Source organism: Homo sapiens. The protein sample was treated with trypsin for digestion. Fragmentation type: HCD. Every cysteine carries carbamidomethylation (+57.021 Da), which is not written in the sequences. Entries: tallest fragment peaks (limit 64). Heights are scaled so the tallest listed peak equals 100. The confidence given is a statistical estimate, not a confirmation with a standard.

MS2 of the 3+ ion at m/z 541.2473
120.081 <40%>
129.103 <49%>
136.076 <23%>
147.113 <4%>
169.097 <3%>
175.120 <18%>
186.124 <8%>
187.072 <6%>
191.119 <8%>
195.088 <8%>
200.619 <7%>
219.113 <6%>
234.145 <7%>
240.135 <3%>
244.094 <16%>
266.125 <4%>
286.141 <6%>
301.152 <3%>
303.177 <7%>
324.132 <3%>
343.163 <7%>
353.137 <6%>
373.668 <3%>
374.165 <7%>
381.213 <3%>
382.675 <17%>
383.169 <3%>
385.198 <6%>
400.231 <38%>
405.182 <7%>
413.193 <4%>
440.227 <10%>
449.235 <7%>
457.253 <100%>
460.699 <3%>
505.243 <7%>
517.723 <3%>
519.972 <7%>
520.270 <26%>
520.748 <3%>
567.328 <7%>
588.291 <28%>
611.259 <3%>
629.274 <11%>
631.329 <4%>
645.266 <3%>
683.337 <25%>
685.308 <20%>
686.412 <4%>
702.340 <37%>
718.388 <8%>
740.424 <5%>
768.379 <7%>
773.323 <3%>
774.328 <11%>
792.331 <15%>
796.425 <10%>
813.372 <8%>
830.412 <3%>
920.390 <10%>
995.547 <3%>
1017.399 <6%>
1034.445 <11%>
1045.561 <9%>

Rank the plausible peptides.
FAGHESYQNMGPQR [high]

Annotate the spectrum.
120.081 (immonium F); 136.076 (immonium Y); 175.120 (y1); 191.119 (a2); 195.088 (int(GH)); 200.619 (y3^2); 219.113 (b2); 266.125 (int(AGH)); 303.177 (y2); 324.132 (int(GHE)); 385.198 (a4); 400.231 (y3); 413.193 (b4); 440.227 (y4-NH3); 457.253 (y4); 460.699 (b8^2); 517.723 (b9^2); 588.291 (y5); 611.259 (b6-H2O); 629.274 (b6); 685.308 (y6-NH3); 702.340 (y6); 774.328 (b7-H2O); 792.331 (b7); 813.372 (y7-NH3); 920.390 (b8); 1017.399 (b9-NH3)